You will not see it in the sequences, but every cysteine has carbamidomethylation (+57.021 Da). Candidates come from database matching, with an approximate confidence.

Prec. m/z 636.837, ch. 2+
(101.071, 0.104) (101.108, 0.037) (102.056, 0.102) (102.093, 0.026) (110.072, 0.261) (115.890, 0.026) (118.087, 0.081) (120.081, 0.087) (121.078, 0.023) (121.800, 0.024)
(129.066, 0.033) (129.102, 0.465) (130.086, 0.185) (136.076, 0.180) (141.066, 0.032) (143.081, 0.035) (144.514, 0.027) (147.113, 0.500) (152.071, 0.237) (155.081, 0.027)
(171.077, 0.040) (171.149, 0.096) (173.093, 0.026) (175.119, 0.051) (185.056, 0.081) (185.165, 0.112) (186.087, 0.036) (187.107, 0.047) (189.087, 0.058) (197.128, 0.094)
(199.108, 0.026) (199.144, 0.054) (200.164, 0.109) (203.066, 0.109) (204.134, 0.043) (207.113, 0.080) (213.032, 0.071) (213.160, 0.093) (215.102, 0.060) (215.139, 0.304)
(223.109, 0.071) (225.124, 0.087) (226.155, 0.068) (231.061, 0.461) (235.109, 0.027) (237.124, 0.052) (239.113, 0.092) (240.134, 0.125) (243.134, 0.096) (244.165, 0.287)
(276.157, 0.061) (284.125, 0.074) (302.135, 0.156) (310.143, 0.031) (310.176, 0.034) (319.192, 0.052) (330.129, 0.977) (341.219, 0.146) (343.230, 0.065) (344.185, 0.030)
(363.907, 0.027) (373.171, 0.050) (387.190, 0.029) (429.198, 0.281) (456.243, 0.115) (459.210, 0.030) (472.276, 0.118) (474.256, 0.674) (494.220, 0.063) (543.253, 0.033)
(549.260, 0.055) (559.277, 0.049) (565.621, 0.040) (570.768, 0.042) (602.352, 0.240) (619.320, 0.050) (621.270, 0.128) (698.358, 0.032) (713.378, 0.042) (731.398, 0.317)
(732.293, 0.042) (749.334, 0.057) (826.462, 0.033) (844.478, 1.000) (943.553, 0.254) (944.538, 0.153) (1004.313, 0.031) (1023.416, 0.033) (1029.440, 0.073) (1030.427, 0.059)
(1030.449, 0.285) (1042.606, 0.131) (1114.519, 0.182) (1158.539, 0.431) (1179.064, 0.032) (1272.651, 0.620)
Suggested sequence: DDVVIEKPTEK
Estimated probability: 99%
Mods: none
Theoretical neutral mass: 1271.6609 Da
From protein: Titin isoform X1 (ttn.2, A0AC58GHF7)
Peak identities:
y7: 844.48
b3: 330.13
y4: 474.26
y1: 147.11
y1-H2O: 129.10
b2: 231.06
y6: 731.40
internal IE-CO: 215.14
b4: 429.20
y8: 943.55
y5: 602.35
y1-NH3: 130.09
a3: 302.14
y9: 1042.61
y8(2+): 472.28
y4-H2O: 456.24
internal VI-CO: 185.17
a2: 203.07
imm E: 102.06
internal VV-CO: 171.15
internal IE: 243.13
internal VI: 213.16
internal IE-H2O: 225.12
internal KP: 226.16
y2: 276.16
internal DV: 215.10
internal VV: 199.14
internal DV-CO: 187.11
y6-H2O: 713.38
imm K: 101.11
y7-H2O: 826.46
internal PT: 199.11

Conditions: This one is from Danio rerio. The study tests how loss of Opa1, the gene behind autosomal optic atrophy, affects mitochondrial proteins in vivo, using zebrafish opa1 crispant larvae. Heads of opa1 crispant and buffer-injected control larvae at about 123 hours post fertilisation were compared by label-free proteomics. Recorded for this sample: material: larval heads. Protease: trypsin. What were the spectra measured on? Q Exactive. Processing: isotope clusters collapsed and converted to charge 1; other peaks left as measured.